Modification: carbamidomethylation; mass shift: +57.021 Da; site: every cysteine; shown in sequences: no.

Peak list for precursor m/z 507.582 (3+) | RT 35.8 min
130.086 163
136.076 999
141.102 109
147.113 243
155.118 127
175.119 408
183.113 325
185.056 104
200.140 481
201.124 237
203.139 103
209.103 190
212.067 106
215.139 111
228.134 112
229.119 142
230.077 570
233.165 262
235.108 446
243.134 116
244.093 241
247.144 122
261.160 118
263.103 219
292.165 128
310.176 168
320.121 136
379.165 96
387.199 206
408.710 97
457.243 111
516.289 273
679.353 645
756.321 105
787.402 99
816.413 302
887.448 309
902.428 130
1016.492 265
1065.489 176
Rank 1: LDNIYDSDKFYK [0.99]
Mods: none
Formula: C70H101N15O23
Calculated mass: 1519.7195 Da
Backbone bonds with an ion: 7 of 11
Source protein: Apolipoprotein B (APOB, A0A3Q2HRX3)
Location: 1764-1775
Taxon: Equus caballus
Observed mass: 1519.724 Da
Residues the ladder does not order: L1-D2, N3-I4, S7-K9
Peak identities:
  136.076 Y immonium
  147.113 y1
  201.124 a2
  1065.489 y8
  310.176 y2
  130.086 y1-NH3
  229.119 b2
  902.428 y7
  292.165 y2-H2O
  457.243 y3
  787.402 y6
Apparently also in the isolation window: AGDFLEAHYNNLR, 3+, precursor 507.25. Ions: y1 175.119, b3 244.093, y4 516.289, y5 679.353, y6 816.413, y7 887.448, y8 1016.492

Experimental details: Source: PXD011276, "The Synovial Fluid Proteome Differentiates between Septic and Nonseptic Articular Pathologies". The sample derives from Equus caballus. Experimental condition: material: synovial fluid; health: healthy; collection: post mortem, abattoir; extract: ProteoMiner low-abundance protein enrichment, on-bead tryptic digest. Digestion enzyme: trypsin. Instrument of acquisition: Q Exactive.